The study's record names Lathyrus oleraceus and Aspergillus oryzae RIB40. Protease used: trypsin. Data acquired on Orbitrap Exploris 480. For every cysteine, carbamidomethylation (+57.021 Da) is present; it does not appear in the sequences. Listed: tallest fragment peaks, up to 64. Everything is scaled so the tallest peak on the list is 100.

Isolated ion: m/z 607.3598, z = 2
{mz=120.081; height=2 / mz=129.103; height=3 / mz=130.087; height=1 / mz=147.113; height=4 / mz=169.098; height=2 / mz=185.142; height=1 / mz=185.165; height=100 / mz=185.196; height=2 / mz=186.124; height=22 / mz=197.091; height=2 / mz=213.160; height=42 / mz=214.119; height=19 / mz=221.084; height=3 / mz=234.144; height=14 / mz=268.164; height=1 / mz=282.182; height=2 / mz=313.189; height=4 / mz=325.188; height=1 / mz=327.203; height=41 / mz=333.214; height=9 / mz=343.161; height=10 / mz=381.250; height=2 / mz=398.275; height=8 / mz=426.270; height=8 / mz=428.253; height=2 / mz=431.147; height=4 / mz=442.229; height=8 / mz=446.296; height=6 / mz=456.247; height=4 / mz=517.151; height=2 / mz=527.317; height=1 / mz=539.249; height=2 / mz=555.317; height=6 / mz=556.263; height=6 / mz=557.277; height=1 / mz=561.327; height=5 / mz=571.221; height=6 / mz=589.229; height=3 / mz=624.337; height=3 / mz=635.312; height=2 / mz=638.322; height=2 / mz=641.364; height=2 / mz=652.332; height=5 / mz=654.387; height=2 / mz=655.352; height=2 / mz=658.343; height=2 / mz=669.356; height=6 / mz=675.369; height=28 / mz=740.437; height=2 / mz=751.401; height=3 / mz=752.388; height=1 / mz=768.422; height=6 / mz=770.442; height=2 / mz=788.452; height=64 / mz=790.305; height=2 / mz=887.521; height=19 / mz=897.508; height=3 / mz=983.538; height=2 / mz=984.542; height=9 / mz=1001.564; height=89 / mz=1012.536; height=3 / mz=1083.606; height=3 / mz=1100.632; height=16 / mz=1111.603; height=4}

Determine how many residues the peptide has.
Length: 11 residues.

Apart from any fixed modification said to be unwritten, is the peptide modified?
None to report.

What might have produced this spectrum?
IVNVLNDLVSK
Match probability: 99%
Not ruled out: none

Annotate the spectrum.
| m/z | ion |
|---|---|
| 147.113 | y1 |
| 234.144 | y2 |
| 333.214 | y3 |
| 446.296 | y4 |
| 561.327 | y5 |
| 675.369 | y6 |
| 788.452 | y7 |
| 887.521 | y8 |
| 1001.564 | y9 |
| 1100.632 | y10 |
| 213.160 | b2 |
| 327.203 | b3 |
| 426.270 | b4 |
| 768.422 | b7 |
| 129.103 | y1-H2O |
| 130.087 | y1-NH3 |
| 658.343 | y6-NH3 |
| 770.442 | y7-H2O |
| 984.542 | y9-NH3 |
| 1083.606 | y10-NH3 |
| 751.401 | b7-NH3 |
| 185.165 | a2 |
| 398.275 | a4 |
| 186.124 | internal VN-CO |
| 214.119 | internal VN |
| 313.189 | internal VNV |
| 343.161 | internal LND |
| 442.229 | internal VLND |
| 456.247 | internal LNDL |

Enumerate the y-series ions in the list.
y1, y2, y3, y4, y5, y6, y7, y8, y9 and y10.

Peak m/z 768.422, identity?
What appears at m/z 768.422 is b7, namely the first 7 residues (IVNVLND), charge 1+.

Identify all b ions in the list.
b2, b3, b4 and b7.